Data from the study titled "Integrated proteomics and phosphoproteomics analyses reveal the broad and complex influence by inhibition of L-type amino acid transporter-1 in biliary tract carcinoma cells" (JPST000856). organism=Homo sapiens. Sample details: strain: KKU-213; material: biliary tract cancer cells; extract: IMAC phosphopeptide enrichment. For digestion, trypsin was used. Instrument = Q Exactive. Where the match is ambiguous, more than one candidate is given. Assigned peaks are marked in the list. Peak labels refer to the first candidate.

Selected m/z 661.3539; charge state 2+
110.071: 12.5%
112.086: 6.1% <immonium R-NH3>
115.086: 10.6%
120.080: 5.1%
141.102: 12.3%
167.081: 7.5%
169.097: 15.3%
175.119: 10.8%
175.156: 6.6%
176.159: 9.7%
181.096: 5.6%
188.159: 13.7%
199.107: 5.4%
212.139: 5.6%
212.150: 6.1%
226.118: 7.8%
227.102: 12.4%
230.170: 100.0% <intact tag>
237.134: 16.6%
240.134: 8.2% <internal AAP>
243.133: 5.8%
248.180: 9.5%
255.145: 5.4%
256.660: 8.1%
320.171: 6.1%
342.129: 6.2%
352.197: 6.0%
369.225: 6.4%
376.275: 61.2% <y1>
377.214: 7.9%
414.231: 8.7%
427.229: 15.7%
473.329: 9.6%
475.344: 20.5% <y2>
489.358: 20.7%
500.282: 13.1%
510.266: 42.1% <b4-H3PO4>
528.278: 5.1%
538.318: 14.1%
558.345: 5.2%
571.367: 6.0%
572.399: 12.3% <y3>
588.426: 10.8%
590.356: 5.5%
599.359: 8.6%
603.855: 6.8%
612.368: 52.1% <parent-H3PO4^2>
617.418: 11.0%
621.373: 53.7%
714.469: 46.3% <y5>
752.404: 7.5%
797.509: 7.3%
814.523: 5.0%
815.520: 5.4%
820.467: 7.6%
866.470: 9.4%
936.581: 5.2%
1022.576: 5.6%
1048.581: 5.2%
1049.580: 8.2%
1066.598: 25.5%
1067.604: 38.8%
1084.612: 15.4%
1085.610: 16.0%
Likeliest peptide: [+42.0106]-ERLS[+79.9663]AAPVK[+229.1629]
Confidence in the match: high
Modified residues: acetylation on the N-terminus, phosphorylation on S4 and a TMT 6/10/11-plex tag on K9
Chemical formula: C52[13C]4H98N14[15N]O19P
Theoretical neutral mass: 1320.7006 Da
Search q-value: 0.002
Protein match: Putative ankyrin repeat domain-containing protein 30B-like (ANKRD30BL, A7E2S9)
Residues the ladder does not order: E1-S4